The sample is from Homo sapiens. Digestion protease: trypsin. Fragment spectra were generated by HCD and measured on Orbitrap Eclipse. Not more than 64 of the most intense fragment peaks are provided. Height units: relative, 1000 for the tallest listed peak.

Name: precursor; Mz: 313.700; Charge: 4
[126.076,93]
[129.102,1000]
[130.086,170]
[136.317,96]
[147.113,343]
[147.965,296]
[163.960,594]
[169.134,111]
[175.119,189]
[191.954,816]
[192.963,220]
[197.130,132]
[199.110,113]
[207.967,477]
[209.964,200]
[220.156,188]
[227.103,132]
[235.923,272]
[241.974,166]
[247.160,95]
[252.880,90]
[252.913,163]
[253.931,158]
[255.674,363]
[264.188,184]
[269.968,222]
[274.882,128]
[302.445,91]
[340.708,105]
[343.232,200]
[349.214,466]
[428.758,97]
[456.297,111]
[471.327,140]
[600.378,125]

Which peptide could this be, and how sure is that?
1) KKQVAPEKPVK [high]

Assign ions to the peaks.
129.102 b2++; 130.086 y1-NH3+; 147.113 y1+; 340.708 y6-NH3++; 343.232 y3+; 349.214 y6++; 471.327 y4+; 600.378 y5+